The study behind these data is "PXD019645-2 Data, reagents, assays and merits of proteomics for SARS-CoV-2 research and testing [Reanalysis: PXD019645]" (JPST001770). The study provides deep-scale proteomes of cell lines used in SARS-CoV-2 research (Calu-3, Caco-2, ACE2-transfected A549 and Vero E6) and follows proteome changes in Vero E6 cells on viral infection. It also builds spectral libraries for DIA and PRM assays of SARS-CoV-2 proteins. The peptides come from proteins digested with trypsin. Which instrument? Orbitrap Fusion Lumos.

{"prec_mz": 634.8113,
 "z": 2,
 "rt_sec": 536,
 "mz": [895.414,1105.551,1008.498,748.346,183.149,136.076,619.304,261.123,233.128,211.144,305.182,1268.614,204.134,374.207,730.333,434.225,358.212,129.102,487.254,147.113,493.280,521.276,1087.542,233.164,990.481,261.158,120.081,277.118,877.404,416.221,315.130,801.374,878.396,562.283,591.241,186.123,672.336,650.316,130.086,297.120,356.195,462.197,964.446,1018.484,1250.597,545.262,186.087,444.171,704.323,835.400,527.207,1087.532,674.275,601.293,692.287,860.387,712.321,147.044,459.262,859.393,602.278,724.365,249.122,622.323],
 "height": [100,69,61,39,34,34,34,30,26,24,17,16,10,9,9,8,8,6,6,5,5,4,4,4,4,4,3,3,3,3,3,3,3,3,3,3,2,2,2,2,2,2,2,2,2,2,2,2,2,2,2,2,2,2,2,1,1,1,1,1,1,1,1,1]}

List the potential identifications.
YPLFEGQETGK
Certainty: 99%

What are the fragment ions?
120.081 (immonium F); 129.102 (y_1-H2O); 130.086 (y_1-NH3); 136.076 (immonium Y); 147.113 (y_1); 183.149 (internal PL-CO); 186.087 (internal GQ); 186.123 (y_2-H2O); 204.134 (y_2); 211.144 (internal PL); 233.128 (a_2); 233.164 (internal LF-CO); 249.122 (internal FE-CO); 261.123 (b_2); 261.158 (internal LF); 277.118 (internal FE); 297.120 (internal EGQ-H2O); 305.182 (y_3); 315.130 (internal EGQ); 356.195 (b_3-H2O); 358.212 (internal PLF); 374.207 (b_3); 434.225 (y_4); 444.171 (internal EGQE); 462.197 (internal FEGQ); 487.254 (internal PLFE); 493.280 (a_4); 521.276 (b_4); 562.283 (y_5); 601.293 (y_6-H2O); 602.278 (y_6-NH3); 619.304 (y_6); 622.323 (a_5); 650.316 (b_5); 672.336 (internal PLFEGQ); 730.333 (y_7-H2O); 748.346 (y_7); 835.400 (b_7); 877.404 (y_8-H2O); 878.396 (y_8-NH3); 895.414 (y_8); 964.446 (b_8); 990.481 (y_9-H2O); 1008.498 (y_9); 1087.542 (y_10-H2O); 1105.551 (y_10); 1268.614 (prec)

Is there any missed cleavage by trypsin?
None present.